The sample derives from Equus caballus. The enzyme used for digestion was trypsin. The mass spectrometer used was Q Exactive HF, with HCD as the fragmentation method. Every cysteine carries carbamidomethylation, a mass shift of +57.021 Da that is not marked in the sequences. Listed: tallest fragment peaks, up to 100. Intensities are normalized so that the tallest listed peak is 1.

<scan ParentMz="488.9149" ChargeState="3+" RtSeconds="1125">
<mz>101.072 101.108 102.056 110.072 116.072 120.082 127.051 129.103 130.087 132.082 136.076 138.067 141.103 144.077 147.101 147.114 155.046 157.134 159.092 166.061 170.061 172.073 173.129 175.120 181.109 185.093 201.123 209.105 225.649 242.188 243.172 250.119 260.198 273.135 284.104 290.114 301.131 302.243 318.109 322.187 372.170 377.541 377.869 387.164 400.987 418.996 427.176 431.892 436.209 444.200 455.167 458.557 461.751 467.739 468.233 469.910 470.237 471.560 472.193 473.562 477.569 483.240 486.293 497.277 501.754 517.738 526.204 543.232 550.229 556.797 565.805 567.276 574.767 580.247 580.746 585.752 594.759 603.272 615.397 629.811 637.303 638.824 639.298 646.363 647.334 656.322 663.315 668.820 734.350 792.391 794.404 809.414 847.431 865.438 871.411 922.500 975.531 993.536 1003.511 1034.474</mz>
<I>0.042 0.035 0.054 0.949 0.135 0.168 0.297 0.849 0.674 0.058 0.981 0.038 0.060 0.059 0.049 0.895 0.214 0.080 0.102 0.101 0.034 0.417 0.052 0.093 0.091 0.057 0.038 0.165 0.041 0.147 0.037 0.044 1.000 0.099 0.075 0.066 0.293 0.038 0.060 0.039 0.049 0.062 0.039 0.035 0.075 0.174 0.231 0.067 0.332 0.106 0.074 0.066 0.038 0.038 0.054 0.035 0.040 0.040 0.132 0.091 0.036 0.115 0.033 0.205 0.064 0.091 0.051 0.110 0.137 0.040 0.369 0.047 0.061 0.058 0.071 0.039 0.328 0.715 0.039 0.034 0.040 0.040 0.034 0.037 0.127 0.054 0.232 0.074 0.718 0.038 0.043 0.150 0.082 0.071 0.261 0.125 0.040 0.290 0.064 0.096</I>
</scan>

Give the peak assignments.
y1 at 147.114, y2 at 260.198, y5 at 646.363, y6 at 809.414, y7 at 922.500, y7 2+ at 461.751, y8 at 993.536, y8 2+ at 497.277, y9 2+ at 565.805, y10 2+ at 647.334, y10 3+ at 431.892, y11 3+ at 469.910, b2 at 172.073, b4 at 472.193, b5 at 543.232, b6 at 656.322, b10 2+ at 603.272, y1-H2O at 129.103, y1-NH3 at 130.087, y2-H2O at 242.188, y2-NH3 at 243.172, y6-NH3 at 792.391, y8-H2O at 975.531, y9-H2O 2+ at 556.797, y10-NH3 2+ at 638.824, b2-NH3 at 155.046, b3-NH3 at 318.109, b4-NH3 at 455.167, b5-NH3 at 526.204, b6-NH3 at 639.298, b10-NH3 2+ at 594.759, a2 at 144.077, a4 at 444.200, precursor-NH3 3+ at 483.240, int HA-CO at 181.109, int HA at 209.105, int YH-CO at 273.135, int YH at 301.131, int HAI at 322.187, int YHA at 372.170, int RDD at 387.164, int YRDD at 550.229, immonium K at 101.108, immonium H at 110.072, immonium Y at 136.076

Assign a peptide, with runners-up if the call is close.
1. GNYHAIYRDDLK: 99%